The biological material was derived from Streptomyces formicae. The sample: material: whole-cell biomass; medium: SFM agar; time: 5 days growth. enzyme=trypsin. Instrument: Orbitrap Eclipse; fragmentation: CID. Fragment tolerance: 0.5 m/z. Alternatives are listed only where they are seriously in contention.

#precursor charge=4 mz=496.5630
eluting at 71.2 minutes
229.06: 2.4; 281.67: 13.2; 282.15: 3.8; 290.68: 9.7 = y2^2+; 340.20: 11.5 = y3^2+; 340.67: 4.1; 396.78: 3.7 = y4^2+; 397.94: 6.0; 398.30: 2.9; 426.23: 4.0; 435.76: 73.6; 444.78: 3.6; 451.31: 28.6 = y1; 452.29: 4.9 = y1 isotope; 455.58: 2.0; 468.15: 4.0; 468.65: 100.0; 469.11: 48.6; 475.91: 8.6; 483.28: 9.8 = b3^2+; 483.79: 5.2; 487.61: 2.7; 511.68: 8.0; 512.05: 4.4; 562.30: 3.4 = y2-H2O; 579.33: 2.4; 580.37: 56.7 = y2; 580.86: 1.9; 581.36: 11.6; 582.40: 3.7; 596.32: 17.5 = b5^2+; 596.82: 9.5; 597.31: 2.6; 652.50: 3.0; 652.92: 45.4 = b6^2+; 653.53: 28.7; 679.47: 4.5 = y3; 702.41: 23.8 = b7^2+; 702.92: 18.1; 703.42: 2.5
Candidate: (tmtpro)-DK(tmtpro)LPELVEK(tmtpro)
Reliability: very strong, 99%
Other contenders: none
Elemental formula: C72[13C]21H158N14[15N]6O25; Precursor error: -0.2 ppm; From protein: Phospho-2-dehydro-3-deoxyheptonate aldolase (KY5_2099c, A0A291Q6K7); Protein's organism: Streptomyces formicae; Residues whose order the peaks leave open: D1-L3, P4-E5